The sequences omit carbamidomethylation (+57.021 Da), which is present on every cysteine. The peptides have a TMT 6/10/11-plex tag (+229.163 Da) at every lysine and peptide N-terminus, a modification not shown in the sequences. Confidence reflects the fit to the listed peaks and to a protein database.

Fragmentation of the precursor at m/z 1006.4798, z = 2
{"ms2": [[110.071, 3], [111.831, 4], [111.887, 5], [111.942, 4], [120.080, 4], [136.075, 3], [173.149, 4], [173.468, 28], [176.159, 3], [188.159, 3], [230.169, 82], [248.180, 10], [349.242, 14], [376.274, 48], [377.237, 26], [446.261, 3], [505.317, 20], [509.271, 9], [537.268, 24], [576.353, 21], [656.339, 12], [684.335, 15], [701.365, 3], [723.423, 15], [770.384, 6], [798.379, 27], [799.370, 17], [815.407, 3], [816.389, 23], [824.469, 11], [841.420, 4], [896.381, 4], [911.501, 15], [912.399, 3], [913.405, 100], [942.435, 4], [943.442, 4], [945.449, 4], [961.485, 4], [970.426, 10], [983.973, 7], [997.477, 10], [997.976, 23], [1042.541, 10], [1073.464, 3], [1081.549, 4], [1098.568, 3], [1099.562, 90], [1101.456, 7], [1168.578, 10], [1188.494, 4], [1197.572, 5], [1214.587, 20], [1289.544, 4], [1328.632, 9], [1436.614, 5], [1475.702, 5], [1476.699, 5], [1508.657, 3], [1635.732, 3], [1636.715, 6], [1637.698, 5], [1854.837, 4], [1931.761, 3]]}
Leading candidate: FCFNN[Deamidated]GMSTFAEK (99%)
Mods: deamidation on N5
Calculated monoisotopic mass: 2010.9585 Da
Precursor error: -6.7 ppm
Bonds covered: 12 of 12
From protein: GOLD domain-containing protein (CTHT_0061170, G0SF86)
Location: 95-107
Protein's organism: Chaetomium thermophilum
Precursor neutral mass: 2010.945 Da
Order not fixed by the main ion series: none
Matched peaks: b_5 = 913.405, y_8 = 1099.562, whole tag = 230.169, y_1 = 376.274, b_4 = 798.379, b_1 = 377.237, b_2 = 537.268, precursor-NH3^2+ = 997.976, y_3 = 576.353, y_9 = 1214.587, y_2 = 505.317, y_4 = 723.423, y_6 = 911.501, b_3 = 684.335, a_1 = 349.242, a_3 = 656.339, y_5 = 824.469, precursor-H2O^2+ = 997.477, b_6 = 970.426, y_7 = 1042.541, a_2 = 509.271, y_10 = 1328.632, b_7 = 1101.456, a_4 = 770.384, y_11 iso1 = 1476.699, y_9-NH3 = 1197.572, y_11 = 1475.702, b_10 = 1436.614, b_5-NH3 = 896.381, y_8-H2O = 1081.549, b_8 = 1188.494, imm(F) = 120.080, b_9 = 1289.544, a_6 iso1 = 943.442, a_6 = 942.435, y_12 = 1635.732

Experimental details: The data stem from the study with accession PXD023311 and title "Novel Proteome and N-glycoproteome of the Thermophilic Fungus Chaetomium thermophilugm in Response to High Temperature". The sample originates from Thermochaetoides thermophila. Sample details: strain: CGMCC 3.17990; material: mycelium; medium: CCM medium; time: 3 days growth; temperature: 30, 50 and 55 °C mixed in one TMT set; fraction: 8. Enzymatic digestion was performed using trypsin. The measurements used Q Exactive Plus as the mass spectrometer and HCD for fragmentation.